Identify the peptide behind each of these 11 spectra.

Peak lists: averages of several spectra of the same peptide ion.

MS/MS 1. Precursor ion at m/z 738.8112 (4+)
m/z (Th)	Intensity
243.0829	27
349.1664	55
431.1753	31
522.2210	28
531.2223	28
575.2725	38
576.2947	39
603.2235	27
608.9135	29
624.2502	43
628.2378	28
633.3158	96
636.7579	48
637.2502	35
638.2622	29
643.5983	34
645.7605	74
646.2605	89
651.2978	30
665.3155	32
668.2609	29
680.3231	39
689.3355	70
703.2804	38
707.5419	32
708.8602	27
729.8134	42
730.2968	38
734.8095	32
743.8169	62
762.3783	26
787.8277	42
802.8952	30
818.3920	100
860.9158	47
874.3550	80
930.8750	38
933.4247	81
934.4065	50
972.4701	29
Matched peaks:
y3 +DSK	349.1664
y5 +NI	576.2947
y6 +G	633.3158
y8 +GQ	818.3920
y9 +D	933.4247
b9^2	531.2223
b11^2 +ND	645.7605
b13^2 +PV	743.8169
y12-17^2	624.2502
b9-18^2	522.2210
b11-18^2	636.7579
b11-17^2	637.2502
b13-18^2	734.8095
b11^2 13C	646.2605
Best hit: EQMANHHNVNDPVSDGNC[Carbamidomethyl]DGQGNIDSK (0.90)
Molecular formula: C115H178N40O48S2 | Monoisotopic mass: 2951.2159 Da | Matched intensity: 46%

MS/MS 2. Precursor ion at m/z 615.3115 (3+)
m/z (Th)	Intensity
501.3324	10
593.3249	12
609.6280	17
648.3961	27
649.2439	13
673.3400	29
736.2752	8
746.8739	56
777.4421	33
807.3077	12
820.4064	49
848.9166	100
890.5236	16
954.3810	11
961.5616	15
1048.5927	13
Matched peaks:
y4	501.3324
y5 +F	648.3961
y6 +E	777.4421
y7 +L	890.5236
y8 +A	961.5616
y9 +S	1048.5927
y10^2 +H	593.3249
y11^2 +C[Carbamidomethyl]	673.3400
y12^2 +F	746.8739
y13^2 +F	820.4064
y14^2 +G	848.9166
b8	954.3810
precursor-17^3	609.6280
Best hit: FGFFC[Carbamidomethyl]HSALEFLLQK (0.99)
Molecular formula: C89H126N20O21S | Monoisotopic mass: 1842.9127 Da | Matched intensity: 92%

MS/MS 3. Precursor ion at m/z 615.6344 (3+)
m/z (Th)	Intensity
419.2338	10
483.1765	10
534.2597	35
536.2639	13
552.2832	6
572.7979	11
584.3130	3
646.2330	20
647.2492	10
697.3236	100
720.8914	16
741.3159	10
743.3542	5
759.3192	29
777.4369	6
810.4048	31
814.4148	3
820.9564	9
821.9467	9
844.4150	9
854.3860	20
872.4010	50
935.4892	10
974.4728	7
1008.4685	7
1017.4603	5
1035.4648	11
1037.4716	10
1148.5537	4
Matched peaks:
y3 +LMR	419.2338
y4 +D	534.2597
y5 +Y	697.3236
y6 +I	810.4048
b4	483.1765
b5 +Y	646.2330
b6 +L	759.3192
b7 +L	872.4010
b8 +Y	1035.4648
b9 +I	1148.5537
b6-18	741.3159
b7-18	854.3860
b8-18	1017.4603
a7	844.4150
Best hit: EDTHYLLYIYDLMR (0.99)
Molecular formula: C85H125N19O25S | Monoisotopic mass: 1843.8815 Da | Matched intensity: 74%

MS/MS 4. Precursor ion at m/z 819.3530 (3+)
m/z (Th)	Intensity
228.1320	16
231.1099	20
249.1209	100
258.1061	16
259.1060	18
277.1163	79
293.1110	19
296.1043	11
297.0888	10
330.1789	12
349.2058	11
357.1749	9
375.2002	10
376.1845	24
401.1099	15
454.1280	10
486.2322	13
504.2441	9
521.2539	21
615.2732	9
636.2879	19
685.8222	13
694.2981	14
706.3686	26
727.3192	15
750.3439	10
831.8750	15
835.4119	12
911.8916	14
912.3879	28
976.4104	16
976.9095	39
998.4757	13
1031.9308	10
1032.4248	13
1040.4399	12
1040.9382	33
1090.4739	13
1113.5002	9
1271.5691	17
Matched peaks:
y3 +TTK	349.2058
y5 +GD	521.2539
y7 +GK	706.3686
y8 +E	835.4119
y9 +Y	998.4757
y10 +D	1113.5002
y12 +SA	1271.5691
y12^2	636.2879
y13^2 +V	685.8222
y14^2 +E	750.3439
y15^2 +Y	831.8750
y16^2 +C[Carbamidomethyl]	911.8916
y17^2 +E	976.4104
y18^2 +Q[Deamidated]	1040.9382
y18^3	694.2981
y19^2 +V	1090.4739
y19^3	727.3192
b2 +EF	277.1163
b3 +V	376.1845
y18-18^2	1031.9308
y18-17^2	1032.4248
b2-18	259.1060
a2	249.1209
int(YE)	293.1110
y16^2 13C	912.3879
Best hit: EFVQ[Deamidated]EC[Carbamidomethyl]YEVSADYEGKGDTTK (0.99)
Molecular formula: C105H154N24O42S | Monoisotopic mass: 2455.0373 Da | Matched intensity: 73%

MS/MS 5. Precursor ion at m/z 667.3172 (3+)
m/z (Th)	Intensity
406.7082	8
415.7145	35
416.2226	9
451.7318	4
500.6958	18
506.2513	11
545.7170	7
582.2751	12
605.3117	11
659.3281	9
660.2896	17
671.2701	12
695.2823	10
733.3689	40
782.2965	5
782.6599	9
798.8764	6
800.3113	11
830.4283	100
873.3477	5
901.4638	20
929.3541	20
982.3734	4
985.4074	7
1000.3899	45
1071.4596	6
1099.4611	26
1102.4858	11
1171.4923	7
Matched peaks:
y4	506.2513
y5 +V	605.3117
y7 +GA	733.3689
y8 +P	830.4283
y8^2	415.7145
y9 +A	901.4638
b5	671.2701
b6 +E	800.3113
b7 +E	929.3541
b8 +A	1000.3899
b8^2	500.6958
b9 +V	1099.4611
y6-17	659.3281
b6-18	782.2965
b8-18	982.3734
a9	1071.4596
y8^2 13C	416.2226
Best hit: FEQHEEEAVAPGAVHGHR (0.99)
Molecular formula: C86H126N28O28 | Monoisotopic mass: 1998.9296 Da | Matched intensity: 79%

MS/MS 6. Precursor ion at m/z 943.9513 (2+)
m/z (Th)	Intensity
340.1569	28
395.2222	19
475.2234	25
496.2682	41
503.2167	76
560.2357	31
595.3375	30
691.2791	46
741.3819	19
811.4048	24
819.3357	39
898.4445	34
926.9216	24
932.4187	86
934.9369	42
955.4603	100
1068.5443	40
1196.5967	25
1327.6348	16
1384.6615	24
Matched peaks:
y3 +FTK	395.2222
y4 +T	496.2682
y5 +V	595.3375
y7 +SE	811.4048
y8 +S	898.4445
y9 +G	955.4603
y10 +I	1068.5443
y11 +Q	1196.5967
y12 +M	1327.6348
y13 +G	1384.6615
b5	340.1569
b6 +Y	503.2167
b7 +G	560.2357
b8 +M	691.2791
b9 +Q	819.3357
b10 +I	932.4187
a6	475.2234
precursor-18^2	934.9369
Best hit: GPGGAYGMQIGSSEVTFTK (0.99)
Molecular formula: C82H127N21O28S | Monoisotopic mass: 1885.8880 Da | Matched intensity: 95%

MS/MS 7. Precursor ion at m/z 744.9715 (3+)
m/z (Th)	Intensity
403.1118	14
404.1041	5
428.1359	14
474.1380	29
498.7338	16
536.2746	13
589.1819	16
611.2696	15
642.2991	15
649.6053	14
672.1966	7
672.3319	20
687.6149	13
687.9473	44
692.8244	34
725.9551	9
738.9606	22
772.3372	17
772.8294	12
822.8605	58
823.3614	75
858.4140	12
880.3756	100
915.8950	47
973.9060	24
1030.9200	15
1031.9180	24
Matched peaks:
y6	672.3319
y7 +W	858.4140
y12^2	772.3372
y13^2 +T	822.8605
y14^2 +D	880.3756
y15^2 +A	915.8950
y17^2 +DD	1030.9200
y17^3	687.6149
y18^3 +D	725.9551
b4	403.1118
b5 +A	474.1380
b7-18	672.1966
precursor-18^3	738.9606
int(TWHW)	611.2696
y12^2 13C	772.8294
y13^2 13C	823.3614
Best hit: GDDDADTC[Carbamidomethyl]TTWHWHSSSVR (0.90)
Molecular formula: C92H129N29O35S | Monoisotopic mass: 2231.8927 Da | Matched intensity: 68%

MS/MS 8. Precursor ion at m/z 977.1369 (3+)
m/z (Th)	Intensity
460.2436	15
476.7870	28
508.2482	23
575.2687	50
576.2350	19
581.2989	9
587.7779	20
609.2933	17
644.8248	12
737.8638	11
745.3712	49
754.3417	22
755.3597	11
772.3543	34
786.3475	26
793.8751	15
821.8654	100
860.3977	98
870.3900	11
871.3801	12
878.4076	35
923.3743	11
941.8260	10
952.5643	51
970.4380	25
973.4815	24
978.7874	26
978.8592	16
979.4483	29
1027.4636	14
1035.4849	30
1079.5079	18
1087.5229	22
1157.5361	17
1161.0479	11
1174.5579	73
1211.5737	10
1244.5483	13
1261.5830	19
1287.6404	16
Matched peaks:
y4	460.2436
y5 +D	575.2687
y7 +GI	745.3712
y8 +D	860.3977
y9 +L	973.4815
y10 +N	1087.5229
y11 +S	1174.5579
y11^2	587.7779
y12 +I	1287.6404
y15^2 +NNA	793.8751
y21^2	1079.5079
y22^2 +Y	1161.0479
y23^2 +T	1211.5737
b5	508.2482
b6 +T	609.2933
b7 +Y	772.3543
b12	1244.5483
y11-17	1157.5361
b7-18	754.3417
a6	581.2989
Best hit: GFGFVTYGSAQEVNNAISNLDGIDLDGR (0.90)
Molecular formula: C127H193N35O45 | Monoisotopic mass: 2928.3890 Da | Matched intensity: 53%

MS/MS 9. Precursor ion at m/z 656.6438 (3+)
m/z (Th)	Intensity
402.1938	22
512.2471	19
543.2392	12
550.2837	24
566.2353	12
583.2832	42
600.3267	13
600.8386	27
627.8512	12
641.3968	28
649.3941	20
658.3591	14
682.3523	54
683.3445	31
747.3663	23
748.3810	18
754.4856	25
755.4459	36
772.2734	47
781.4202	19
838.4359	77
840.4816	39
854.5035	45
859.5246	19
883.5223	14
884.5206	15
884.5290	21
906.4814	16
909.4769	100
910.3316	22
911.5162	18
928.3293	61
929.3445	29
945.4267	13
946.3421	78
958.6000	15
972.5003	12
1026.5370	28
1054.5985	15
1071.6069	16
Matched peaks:
y4	512.2471
y5 +A	583.2832
y6 +V	682.3523
y7 +V	781.4202
y8 +G	838.4359
y9 +A	909.4769
b7	772.2734
b9 +SS	946.3421
b9-18	928.3293
y6 13C	683.3445
b9-18 13C	929.3445
Best hit: FGHEADDSSIAGVVAAYMK (0.90)
Molecular formula: C86H130N22O29S | Monoisotopic mass: 1966.9095 Da | Matched intensity: 48%

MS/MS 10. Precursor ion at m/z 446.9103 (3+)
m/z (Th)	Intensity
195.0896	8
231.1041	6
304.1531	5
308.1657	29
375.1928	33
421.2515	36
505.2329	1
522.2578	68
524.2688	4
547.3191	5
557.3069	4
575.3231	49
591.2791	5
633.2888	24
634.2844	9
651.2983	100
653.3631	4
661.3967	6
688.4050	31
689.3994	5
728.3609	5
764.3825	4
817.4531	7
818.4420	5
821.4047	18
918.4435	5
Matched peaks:
y2 +ER	304.1531
y3 +A	375.1928
y4 +F	522.2578
y5 +E	651.2983
y6 +L	764.3825
y7 +G	821.4047
y8 +P	918.4435
b2 +GH	195.0896
b3 +L	308.1657
b4 +I	421.2515
b6 +PG	575.3231
b7 +L	688.4050
b8 +E	817.4531
y4-17	505.2329
y5-18	633.2888
y5-17	634.2844
b6-18	557.3069
a6	547.3191
b7 13C	689.3994
Best hit: GHLIPGLEFAER (0.99)
Molecular formula: C61H95N17O17 | Monoisotopic mass: 1337.7092 Da | Matched intensity: 93%

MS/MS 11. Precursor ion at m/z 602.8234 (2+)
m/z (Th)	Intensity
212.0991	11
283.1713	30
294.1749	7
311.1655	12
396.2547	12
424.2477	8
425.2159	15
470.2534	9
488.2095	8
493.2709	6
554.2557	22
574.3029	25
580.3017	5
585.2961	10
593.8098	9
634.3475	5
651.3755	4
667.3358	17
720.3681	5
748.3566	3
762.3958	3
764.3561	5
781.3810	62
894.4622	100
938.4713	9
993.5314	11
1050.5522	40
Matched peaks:
y2 +FK	294.1749
y3 +M	425.2159
y4 +E	554.2557
y5 +I	667.3358
y6 +N	781.3810
y7 +I	894.4622
y8 +V	993.5314
y9 +G	1050.5522
y10^2 +P	574.3029
b3 +GPG	212.0991
b4 +V	311.1655
b5 +I	424.2477
b7 +NI	651.3755
y6-17	764.3561
b7-17	634.3475
b8-18	762.3958
a4	283.1713
a5	396.2547
precursor-18^2	593.8098
int(INIE)	470.2534
int(NIEM)	488.2095
Best hit: GPGVINIEMFK (0.99)
Molecular formula: C55H89N13O15S | Monoisotopic mass: 1203.6322 Da | Matched intensity: 91%

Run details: Species of origin: Zea mays. Fragmented by CID.